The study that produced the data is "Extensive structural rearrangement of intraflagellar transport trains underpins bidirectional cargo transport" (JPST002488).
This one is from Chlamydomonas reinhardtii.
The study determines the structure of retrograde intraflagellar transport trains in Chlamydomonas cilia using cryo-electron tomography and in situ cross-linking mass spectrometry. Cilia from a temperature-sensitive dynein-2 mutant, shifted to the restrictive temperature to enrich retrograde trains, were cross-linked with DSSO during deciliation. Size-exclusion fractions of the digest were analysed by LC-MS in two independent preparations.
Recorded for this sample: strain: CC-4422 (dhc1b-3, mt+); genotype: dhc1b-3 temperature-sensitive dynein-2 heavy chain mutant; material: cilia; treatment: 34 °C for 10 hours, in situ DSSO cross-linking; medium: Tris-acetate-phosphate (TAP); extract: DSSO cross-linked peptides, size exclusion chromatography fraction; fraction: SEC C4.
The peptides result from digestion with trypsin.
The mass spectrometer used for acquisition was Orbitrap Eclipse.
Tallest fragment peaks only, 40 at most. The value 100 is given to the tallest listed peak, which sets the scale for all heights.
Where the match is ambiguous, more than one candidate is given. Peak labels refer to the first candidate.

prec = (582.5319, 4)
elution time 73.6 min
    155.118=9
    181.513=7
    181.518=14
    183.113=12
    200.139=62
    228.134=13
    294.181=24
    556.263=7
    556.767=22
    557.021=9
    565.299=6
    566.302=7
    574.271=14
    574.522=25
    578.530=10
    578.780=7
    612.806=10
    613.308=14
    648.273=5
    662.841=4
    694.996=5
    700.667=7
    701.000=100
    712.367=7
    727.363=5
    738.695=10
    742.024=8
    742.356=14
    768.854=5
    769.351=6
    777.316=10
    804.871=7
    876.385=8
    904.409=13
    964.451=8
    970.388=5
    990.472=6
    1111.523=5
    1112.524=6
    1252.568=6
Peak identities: 294.181 is y2 +FK | 565.299 is y5 +AAE | 712.367 is y6 +F | 964.451 is y8 +DH | 1111.523 is y9 +F | 556.263 is y9(2+) | 612.806 is y10(2+) +L | 700.667 is y18(3+) | 228.134 is b2 +NL | 613.308 is b6 | 742.356 is b7-H2O | 200.139 is a2 | 1112.524 is y9+i
Best hit: NLGGRDFDEVLFDHFAAEFK (90%)
Modified residues: none
Calculated mass: 2326.1018 Da
Precursor mass error: -1.4 ppm
Protein match: Uncharacterized protein (CHLRE_16g677000v5, A0A2K3CVB0)
Organism: Chlamydomonas reinhardtii
Measured neutral mass: 2326.098 Da